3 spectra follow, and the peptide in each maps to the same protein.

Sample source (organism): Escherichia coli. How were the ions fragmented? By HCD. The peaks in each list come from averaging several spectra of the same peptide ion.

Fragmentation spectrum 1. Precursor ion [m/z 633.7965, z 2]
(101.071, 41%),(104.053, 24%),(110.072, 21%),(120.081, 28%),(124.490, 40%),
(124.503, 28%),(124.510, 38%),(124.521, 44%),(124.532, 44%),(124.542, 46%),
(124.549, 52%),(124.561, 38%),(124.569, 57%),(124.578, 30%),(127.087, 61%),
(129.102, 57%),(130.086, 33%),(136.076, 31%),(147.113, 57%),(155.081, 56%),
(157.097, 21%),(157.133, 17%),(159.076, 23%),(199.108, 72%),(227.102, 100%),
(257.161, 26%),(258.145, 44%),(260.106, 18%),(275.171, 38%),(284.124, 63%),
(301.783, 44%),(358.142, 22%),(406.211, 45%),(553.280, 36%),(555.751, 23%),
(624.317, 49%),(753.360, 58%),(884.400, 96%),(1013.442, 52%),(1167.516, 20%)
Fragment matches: 147.113 [y1], 275.171 [y2], 406.211 [y3], 553.280 [y4], 624.317 [y5], 753.360 [y6], 884.400 [y7], 1013.442 [y8], 555.751 [y9(2+)], 1167.516 [y10], 157.097 [b2], 130.086 [y1-17], 257.161 [y2-18], 258.145 [y2-17], 129.102 [a2], 127.087 [int(GP-28)], 155.081 [int(GP)], 199.108 [int(PE-28)], 227.102 [int(PE)], 260.106 [int(MQ)], 284.124 [int(GPE)], 358.142 [int(PEM)], 101.071 [imm(Q)], 104.053 [imm(M)], 120.081 [imm(F)]
Top candidate: VGPEMEAFMQK - almost certain

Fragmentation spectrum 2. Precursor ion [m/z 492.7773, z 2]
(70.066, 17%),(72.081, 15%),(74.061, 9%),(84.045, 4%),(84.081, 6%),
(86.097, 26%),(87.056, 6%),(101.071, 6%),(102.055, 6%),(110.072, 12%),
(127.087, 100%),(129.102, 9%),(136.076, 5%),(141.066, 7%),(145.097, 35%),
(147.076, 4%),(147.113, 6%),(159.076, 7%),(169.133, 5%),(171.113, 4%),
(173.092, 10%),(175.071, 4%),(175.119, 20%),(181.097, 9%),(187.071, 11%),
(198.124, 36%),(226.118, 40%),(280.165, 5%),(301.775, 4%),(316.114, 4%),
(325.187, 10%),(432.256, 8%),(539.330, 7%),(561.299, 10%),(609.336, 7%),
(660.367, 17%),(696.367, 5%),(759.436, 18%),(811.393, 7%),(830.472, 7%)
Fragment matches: 175.119 [y1], 432.256 [y4], 561.299 [y5], 660.367 [y6], 759.436 [y7], 830.472 [y8], 226.118 [b2], 325.187 [b3], 127.087 [a1], 198.124 [a2], 171.113 [int(AV)], 70.066 [imm(P)], 72.081 [imm(V)], 84.045 [imm(E-18)], 102.055 [imm(E)]
Top candidate: [+57.0215]-PAVVESVAR - almost certain

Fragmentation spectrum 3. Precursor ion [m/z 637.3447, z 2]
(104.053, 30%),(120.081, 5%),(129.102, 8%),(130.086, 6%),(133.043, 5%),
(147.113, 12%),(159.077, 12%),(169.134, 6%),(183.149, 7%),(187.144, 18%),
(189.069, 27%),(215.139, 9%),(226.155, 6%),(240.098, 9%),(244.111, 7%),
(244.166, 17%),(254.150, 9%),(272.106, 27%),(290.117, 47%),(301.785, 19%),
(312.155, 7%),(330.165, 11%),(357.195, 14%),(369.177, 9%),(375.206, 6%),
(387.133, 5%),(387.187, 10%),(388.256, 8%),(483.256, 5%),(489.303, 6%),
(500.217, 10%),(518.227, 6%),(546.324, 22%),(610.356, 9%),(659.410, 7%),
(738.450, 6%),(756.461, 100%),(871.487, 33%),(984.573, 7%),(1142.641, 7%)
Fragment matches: 388.256 [y3], 489.303 [y4], 546.324 [y5], 659.410 [y6], 756.461 [y7], 871.487 [y8], 984.573 [y9], 1142.641 [y11], 189.069 [b2], 290.117 [b3], 518.227 [b5], 738.450 [y7-18], 272.106 [b3-18], 500.217 [b5-18], 159.077 [int(GT)], 187.144 [int(TL-28)], 215.139 [int(TL)], 312.155 [int(TLD-18)], 330.165 [int(TLD)], 387.187 [int(GTLD)], 483.256 [int(PLGTN)], 104.053 [imm(M)]
Top candidate: MGTLDPLGTNIK[+14.0157] - almost certain

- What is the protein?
  High-affinity zinc uptake system protein ZnuA (znuA, P39172).

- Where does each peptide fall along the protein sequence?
  VGPEMEAFMQK (81-91), PAVVESVAR (261-269), MGTLDPLGTNIK (275-286).

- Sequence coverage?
  Covered residues: 32/310 (10%).